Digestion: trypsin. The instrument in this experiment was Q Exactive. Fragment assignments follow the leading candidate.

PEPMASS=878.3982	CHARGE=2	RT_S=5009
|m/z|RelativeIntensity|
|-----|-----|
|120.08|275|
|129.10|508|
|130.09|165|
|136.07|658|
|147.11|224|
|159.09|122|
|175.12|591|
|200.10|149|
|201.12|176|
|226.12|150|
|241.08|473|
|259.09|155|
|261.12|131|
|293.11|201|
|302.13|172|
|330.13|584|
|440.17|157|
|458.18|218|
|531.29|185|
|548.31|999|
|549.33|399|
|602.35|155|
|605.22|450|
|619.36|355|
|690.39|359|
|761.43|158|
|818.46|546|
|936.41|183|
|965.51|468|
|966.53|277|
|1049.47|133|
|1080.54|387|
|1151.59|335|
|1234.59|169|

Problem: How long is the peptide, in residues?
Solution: A total of 16 residues.

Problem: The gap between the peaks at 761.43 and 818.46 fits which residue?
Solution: Spacing 57.03 -> glycine (G), residue mass 57.02.

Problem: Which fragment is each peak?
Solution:
175.12  y_1
548.31  y_4
619.36  y_5
690.39  y_6
761.43  y_7
818.46  y_8
965.51  y_9
1080.54  y_10
1151.59  y_11
259.09  b_2
330.13  b_3
458.18  b_4
605.22  b_5
531.29  y_4-NH3
241.08  b_2-H2O
440.17  b_4-H2O
302.13  a_3
200.10  int(AQ)
261.12  int(PY)
120.08  immonium F
136.07  immonium Y

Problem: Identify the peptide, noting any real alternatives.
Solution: [Acetyl]-TDAQM[Oxidation]ADFGAAAPYLR
Estimated probability: 0.99